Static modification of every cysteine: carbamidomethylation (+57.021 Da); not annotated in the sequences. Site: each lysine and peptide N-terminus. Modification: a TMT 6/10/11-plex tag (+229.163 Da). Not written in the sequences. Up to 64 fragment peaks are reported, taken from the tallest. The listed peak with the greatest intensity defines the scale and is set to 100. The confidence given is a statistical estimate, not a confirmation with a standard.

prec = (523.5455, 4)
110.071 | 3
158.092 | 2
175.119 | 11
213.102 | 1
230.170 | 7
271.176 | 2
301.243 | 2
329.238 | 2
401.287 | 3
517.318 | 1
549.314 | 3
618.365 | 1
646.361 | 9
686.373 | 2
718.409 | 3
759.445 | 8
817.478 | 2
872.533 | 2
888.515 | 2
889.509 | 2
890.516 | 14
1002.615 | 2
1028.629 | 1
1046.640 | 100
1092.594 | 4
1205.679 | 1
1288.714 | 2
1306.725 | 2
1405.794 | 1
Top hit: SSSEDKITVHFINR (0.90)
Modifications: only the fixed ones
Molecular formula: C86[13C]8H153N23[15N]2O28
Mass error: +0.1 ppm
Bonds covered: 6 of 13
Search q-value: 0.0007
Taxon: Homo sapiens
Peaks accounted for: 110.071 (H immonium) | 158.092 (y1-NH3) | 175.119 (y1) | 230.170 (tag ion) | 549.314 (y4) | 686.373 (y5) | 1092.594 (b6) | 1205.679 (b7) | 1288.714 (b8-H2O) | 1306.725 (b8) | 1405.794 (b9)

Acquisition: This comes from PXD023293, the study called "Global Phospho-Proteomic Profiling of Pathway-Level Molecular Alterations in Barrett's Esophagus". Source organism: Homo sapiens. Conditions of this sample: material: esophageal biopsy; multiplexed: Barrett's esophagus, paired adjacent normal and non-Barrett's control biopsies. Proteins were digested with trypsin. Mass spectrometer: Q Exactive HF-X. The software merged each recognised isotope cluster into one peak at charge 1.